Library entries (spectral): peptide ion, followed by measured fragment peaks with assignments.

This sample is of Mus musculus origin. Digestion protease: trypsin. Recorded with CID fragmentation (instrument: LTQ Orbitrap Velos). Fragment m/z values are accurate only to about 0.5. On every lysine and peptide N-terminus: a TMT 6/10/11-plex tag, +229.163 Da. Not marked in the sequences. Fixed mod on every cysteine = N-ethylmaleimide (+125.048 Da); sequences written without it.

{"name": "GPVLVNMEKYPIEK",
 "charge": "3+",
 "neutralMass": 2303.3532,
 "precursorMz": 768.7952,
 "masses": [443.3, 444.0, 490.6, 505.3, 546.5, 596.1, 597.0, 618.3, 618.9, 652.7, 674.7, 695.6, 710.2, 711.0, 714.1, 715.4, 716.4, 781.7, 785.2, 795.7, 796.4, 797.0, 878.4, 879.5, 885.5, 886.5, 887.5, 900.8, 965.3, 999.1, 1000.5, 1001.6, 1010.0, 1038.3, 1069.5, 1073.9, 1074.7, 1075.7, 1076.7, 1419.8],
 "heights": [246, 172, 125, 134, 214, 567, 254, 134, 205, 433, 129, 138, 922, 539, 779, 888, 244, 233, 135, 635, 150, 153, 146, 133, 487, 367, 181, 127, 359, 331, 150, 131, 362, 337, 173, 469, 915, 999, 201, 154],
 "ann": ["", "", "", "y2", "", "b4", "b4 13C", "y3", "", "", "", "b5", "", "", "b9++", "y4", "y4 13C", "", "", "b10++", "y9-H2O++", "", "y5", "", "", "", "", "b12++", "b13++", "", "y13-H2O++", "", "y13++", "", "b8", "", "", "", "", ""]}
Posterior probability: 0.99

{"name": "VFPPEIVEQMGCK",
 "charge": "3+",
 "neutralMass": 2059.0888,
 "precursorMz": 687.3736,
 "masses": [376.3, 377.3, 456.7, 457.4, 473.4, 475.3, 476.3, 499.8, 506.5, 516.5, 551.0, 570.9, 596.1, 604.3, 634.9, 659.5, 661.4, 662.3, 669.6, 671.7, 672.4, 676.0, 678.1, 700.4, 721.1, 728.8, 729.7, 739.5, 765.1, 776.3, 784.1, 792.5, 793.5, 799.4, 842.7, 843.6, 891.3, 912.4, 920.4, 1011.6],
 "heights": [446, 100, 229, 111, 150, 210, 156, 139, 589, 104, 230, 505, 160, 341, 190, 108, 999, 257, 180, 120, 130, 106, 169, 639, 98, 679, 118, 126, 320, 117, 301, 328, 159, 202, 519, 141, 131, 348, 129, 237],
 "ann": ["y1", "y1 13C", "b6++", "", "", "", "", "", "b7++", "", "", "b8++", "", "y2", "b9++", "", "y3", "y3 13C", "", "", "", "", "", "b10++", "", "b11++", "", "", "", "", "", "y4", "y4 13C", "b5", "b12++", "", "", "b6", "y5", "b7"]}
Posterior probability: 0.99

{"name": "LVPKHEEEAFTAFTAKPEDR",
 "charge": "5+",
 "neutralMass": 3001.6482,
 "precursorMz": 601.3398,
 "masses": [290.2, 345.4, 388.4, 431.3, 448.8, 472.9, 474.4, 488.6, 498.1, 499.0, 516.4, 517.4, 523.4, 537.7, 547.1, 566.2, 568.7, 573.1, 574.8, 575.7, 580.7, 581.8, 587.7, 592.4, 594.2, 632.3, 633.0, 646.5, 677.1, 683.1, 711.0, 712.2, 746.5, 747.5, 756.6, 792.1, 820.1, 856.6, 906.1, 921.0],
 "heights": [75, 63, 115, 317, 118, 133, 530, 65, 999, 79, 130, 224, 225, 166, 259, 75, 137, 483, 793, 71, 134, 127, 80, 67, 134, 447, 133, 71, 78, 618, 107, 74, 255, 80, 385, 170, 170, 193, 98, 79],
 "ann": ["y2", "", "", "", "b4++", "y6++", "", "", "", "", "y4", "b5++", "y7++", "", "b10+++", "", "", "", "", "", "b11+++", "", "", "", "", "y9++", "", "b7++", "", "y10++", "b8++ or b15+++", "", "b9++", "", "y11++", "y12++", "b10++", "y13++ or y5-NH3", "b12++", "y14++"]}
Posterior probability: 0.99